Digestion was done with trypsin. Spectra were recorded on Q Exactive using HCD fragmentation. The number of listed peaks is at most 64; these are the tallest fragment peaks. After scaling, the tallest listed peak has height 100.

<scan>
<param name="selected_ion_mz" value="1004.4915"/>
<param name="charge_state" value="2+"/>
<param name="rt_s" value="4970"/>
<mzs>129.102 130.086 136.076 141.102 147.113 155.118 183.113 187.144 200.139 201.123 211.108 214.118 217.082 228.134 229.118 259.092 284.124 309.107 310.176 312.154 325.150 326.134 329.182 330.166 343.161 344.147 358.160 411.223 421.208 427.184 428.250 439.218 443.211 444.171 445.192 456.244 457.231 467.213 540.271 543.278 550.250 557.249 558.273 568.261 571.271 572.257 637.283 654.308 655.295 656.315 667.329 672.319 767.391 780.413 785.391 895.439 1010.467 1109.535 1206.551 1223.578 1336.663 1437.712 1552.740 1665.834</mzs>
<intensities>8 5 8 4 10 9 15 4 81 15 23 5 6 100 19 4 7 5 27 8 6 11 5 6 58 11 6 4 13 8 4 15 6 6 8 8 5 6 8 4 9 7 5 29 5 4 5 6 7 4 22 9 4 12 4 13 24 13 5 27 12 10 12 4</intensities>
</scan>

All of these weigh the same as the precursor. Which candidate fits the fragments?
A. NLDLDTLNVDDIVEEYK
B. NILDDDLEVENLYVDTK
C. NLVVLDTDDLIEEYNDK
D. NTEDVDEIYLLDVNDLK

Candidate A. Totals of matched b and y ions: 19 for A, 6 for B, 2 for C and 1 for D.

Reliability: 99%
Peak assignments:
147.11  y1
310.18  y2
439.22  y3
568.26  y4
667.33  y5
780.41  y6
895.44  y7
1010.47  y8
1109.54  y9
1223.58  y10
1336.66  y11
1437.71  y12
1552.74  y13
1665.83  y14
228.13  b2
343.16  b3
456.24  b4
571.27  b5
672.32  b6
129.10  y1-H2O
130.09  y1-NH3
421.21  y3-H2O
550.25  y4-H2O
1206.55  y10-NH3
211.11  b2-NH3
325.15  b3-H2O
326.13  b3-NH3
654.31  b6-H2O
655.30  b6-NH3
767.39  b7-H2O
200.14  a2
428.25  a4
543.28  a5
201.12  internal LD-CO
214.12  internal NV
217.08  internal DT
229.12  internal LD
259.09  internal EE
312.15  internal LDT-H2O
329.18  internal TLN
330.17  internal LDT
344.15  internal DLD
358.16  internal VEE
443.21  internal VDDI
444.17  internal NVDD
445.19  internal DLDT
457.23  internal LDLD
136.08  imm(Y)